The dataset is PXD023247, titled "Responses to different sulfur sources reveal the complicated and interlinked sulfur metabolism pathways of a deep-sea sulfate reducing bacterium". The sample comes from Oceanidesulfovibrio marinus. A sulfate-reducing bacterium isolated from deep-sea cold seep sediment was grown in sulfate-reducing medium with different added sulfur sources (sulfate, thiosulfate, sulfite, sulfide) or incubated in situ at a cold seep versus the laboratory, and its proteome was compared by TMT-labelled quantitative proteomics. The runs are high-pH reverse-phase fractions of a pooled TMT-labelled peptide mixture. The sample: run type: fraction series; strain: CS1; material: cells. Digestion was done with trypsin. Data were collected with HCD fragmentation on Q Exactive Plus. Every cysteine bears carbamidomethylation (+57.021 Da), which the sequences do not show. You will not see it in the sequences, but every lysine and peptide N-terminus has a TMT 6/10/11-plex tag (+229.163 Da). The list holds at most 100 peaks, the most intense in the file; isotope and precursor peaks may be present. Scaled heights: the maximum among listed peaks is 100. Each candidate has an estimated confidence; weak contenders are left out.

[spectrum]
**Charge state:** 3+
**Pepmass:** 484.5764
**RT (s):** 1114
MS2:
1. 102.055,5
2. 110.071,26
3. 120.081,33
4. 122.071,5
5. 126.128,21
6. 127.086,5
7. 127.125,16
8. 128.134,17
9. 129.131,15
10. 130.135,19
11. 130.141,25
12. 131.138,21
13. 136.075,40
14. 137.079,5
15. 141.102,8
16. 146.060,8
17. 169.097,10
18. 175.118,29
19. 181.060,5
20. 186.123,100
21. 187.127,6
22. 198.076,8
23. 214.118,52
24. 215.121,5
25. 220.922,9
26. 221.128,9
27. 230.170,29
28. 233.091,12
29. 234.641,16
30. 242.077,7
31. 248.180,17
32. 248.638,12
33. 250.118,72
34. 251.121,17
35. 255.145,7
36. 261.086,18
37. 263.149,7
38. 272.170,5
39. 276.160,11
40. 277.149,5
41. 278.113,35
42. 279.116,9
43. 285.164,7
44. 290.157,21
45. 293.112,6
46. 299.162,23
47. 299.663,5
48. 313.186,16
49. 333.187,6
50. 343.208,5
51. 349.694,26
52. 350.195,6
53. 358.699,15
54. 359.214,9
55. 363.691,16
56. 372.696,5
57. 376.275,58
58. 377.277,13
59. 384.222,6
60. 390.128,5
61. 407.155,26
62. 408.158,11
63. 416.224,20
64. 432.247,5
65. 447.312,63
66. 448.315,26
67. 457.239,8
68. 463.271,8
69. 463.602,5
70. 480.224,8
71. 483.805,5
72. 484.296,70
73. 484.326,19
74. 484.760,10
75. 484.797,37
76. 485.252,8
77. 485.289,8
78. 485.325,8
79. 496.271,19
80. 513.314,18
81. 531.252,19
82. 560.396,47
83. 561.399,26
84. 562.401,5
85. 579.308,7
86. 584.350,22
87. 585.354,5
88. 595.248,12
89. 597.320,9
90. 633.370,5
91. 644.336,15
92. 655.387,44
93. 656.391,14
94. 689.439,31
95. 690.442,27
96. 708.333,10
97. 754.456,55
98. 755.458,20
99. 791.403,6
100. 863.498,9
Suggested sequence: EHTFLDM[Oxidation]GTR
Certainty: confident, 99%
Elemental formula: C59[13C]4H99N16[15N]O20S | Precursor mass error: -0.3 ppm | Share of listed intensity explained: 26% | Backbone bonds with an ion: 8 of 9 | Order taken from the database: G8-T9
Fragment assignments:
* 102.06 = imm E
* 110.07 = imm H
* 120.08 = imm F
* 126.13 = tag reporter
* 127.13 = tag reporter
* 128.13 = tag reporter
* 129.13 = tag reporter
* 130.14 = tag reporter
* 130.14 = tag reporter
* 131.14 = tag reporter
* 175.12 = y1
* 230.17 = tag ion
* 248.64 = b2²⁺
* 290.16 = b3-H2O²⁺
* 299.16 = b3²⁺
* 299.66 = b3²⁺ iso1
* 333.19 = y3
* 359.21 = b1
* 363.69 = b4-H2O²⁺
* 372.70 = b4²⁺
* 416.22 = y4-CH4SO
* 480.22 = y4
* 496.27 = b2
* 531.25 = y5-CH4SO
* 579.31 = b3-H2O
* 595.25 = y5
* 597.32 = b3
* 644.34 = y6-CH4SO
* 708.33 = y6
* 791.40 = y7-CH4SO